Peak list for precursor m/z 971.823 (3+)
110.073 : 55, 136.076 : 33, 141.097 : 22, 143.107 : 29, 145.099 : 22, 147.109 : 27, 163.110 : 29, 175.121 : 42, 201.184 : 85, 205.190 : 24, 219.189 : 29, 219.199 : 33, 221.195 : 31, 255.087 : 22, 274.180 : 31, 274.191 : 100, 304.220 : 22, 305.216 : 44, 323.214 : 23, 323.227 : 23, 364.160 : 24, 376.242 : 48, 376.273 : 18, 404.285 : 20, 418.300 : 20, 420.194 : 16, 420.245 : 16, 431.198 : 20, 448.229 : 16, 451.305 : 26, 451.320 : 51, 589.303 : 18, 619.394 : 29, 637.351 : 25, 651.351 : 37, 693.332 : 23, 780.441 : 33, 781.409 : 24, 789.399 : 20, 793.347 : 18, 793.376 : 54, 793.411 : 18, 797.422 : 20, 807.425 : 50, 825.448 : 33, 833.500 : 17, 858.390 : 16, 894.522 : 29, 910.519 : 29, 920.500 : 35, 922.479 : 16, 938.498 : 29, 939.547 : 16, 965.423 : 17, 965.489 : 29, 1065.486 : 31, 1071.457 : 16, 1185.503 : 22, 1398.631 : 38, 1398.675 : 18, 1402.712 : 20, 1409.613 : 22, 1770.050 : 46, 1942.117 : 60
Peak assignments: 175.121 y1, 274.191 y2, 589.303 y5, 793.376 y7, 1071.457 y9, 1185.503 y10, 1398.631 y12, 376.242 b1, 637.351 b3, 825.448 b5, 651.351 b9(2+), 1402.712 b10, 807.425 b5-18, 920.500 b6-18, 364.160 int(PEH), 110.073 H immonium, 136.076 Y immonium
Proposed peptide: [iTRAQ8plex]-AFNSTLPEHTINVNYDGFAEDVR
Posterior probability: 0.99
Explained intensity: 34%
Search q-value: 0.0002
Observed mass: 2912.447 Da

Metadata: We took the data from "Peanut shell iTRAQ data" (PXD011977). This one is from Arachis hypogaea. Recorded for this sample: run type: fraction series; material: shell; extract: high-pH reversed-phase peptide fraction; itraq channels: mixed treatment conditions. The digest was prepared with trypsin. Instrument used: TripleTOF 5600.